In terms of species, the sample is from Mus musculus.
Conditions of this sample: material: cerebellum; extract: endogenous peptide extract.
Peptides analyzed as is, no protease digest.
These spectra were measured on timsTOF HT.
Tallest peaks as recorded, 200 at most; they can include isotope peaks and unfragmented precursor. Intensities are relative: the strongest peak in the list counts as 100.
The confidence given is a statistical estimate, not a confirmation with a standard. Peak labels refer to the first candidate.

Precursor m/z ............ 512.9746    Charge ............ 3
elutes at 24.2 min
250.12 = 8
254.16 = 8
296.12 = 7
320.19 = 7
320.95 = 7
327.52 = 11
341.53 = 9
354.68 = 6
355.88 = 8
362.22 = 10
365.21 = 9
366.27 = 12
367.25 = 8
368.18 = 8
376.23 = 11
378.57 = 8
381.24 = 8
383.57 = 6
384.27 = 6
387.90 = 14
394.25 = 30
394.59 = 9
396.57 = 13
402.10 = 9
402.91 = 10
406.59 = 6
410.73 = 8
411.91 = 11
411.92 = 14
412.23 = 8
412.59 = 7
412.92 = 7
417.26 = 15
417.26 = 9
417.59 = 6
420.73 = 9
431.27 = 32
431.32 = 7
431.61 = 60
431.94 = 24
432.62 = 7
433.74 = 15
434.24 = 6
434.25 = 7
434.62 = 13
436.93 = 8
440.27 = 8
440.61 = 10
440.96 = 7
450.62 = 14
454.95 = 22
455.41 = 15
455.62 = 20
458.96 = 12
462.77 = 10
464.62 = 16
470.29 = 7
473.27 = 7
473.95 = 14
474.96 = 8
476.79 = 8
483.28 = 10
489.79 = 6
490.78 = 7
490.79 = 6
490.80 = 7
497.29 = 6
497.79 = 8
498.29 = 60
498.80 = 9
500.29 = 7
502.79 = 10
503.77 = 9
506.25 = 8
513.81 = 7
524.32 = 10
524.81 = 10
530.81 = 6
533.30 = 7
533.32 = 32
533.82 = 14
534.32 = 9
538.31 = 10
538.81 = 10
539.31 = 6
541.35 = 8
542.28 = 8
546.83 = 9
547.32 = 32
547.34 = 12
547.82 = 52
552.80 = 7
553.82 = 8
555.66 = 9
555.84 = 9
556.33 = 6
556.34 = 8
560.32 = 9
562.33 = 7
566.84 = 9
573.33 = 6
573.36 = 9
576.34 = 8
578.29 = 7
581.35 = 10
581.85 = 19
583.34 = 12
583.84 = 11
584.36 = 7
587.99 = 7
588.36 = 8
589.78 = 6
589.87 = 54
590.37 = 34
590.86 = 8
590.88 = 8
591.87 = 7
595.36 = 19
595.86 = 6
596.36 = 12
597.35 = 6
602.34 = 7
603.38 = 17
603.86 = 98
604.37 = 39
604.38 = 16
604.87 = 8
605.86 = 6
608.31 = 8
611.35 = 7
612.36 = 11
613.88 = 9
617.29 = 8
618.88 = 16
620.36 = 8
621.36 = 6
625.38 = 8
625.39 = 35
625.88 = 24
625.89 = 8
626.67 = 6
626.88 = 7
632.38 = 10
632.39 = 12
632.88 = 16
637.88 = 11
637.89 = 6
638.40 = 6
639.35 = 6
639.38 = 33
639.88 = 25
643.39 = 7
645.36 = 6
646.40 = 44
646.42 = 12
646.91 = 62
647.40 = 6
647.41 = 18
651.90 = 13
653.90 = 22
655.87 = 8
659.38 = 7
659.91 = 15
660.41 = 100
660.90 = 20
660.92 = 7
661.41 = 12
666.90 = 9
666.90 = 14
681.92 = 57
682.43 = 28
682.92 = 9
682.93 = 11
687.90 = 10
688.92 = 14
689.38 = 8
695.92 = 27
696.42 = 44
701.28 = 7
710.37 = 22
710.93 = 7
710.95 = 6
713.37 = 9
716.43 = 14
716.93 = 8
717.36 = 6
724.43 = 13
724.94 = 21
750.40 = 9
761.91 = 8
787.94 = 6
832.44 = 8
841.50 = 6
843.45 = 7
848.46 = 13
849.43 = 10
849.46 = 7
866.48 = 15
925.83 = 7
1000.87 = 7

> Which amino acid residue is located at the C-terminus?
Alanine, i.e. A.

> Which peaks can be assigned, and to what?
b(3) +LPR = 367.25; b(4) +M = 498.29; b(6) +PD = 710.37; b(7) +R = 866.48; b(7)(2+) = 433.74; b(8)(2+) +K = 497.79; b(9)(2+) +V = 547.32; b(10)(2+) +L = 603.86; b(11)(2+) +L = 660.41; b(12)(2+) +A = 695.92; b(13)(2+) +G = 724.43; b(7)-H2O = 848.46; b(7)-NH3 = 849.43; b(9)-H2O(2+) = 538.31; b(9)-NH3(2+) = 538.81; b(10)-NH3(2+) = 595.36; b(11)-NH3(2+) = 651.90; a(4) = 470.29; b(7)(2+) iso1 = 434.24; b(10)-NH3(2+) iso1 = 595.86; b(10)(2+) iso1 = 604.37; b(10)(2+) iso2 = 604.87; b(11)(2+) iso1 = 660.90; b(11)(2+) iso2 = 661.41; b(12)(2+) iso1 = 696.42; b(13)(2+) iso1 = 724.94; b(7)-H2O iso1 = 849.46

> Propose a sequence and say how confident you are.
1. LPRMPDRKVLLAGA	0.99

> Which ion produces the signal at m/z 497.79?
Ion b(8)(2+) is the peak at m/z 497.79: the first 8 residues (LPRMPDRK), charge 2+.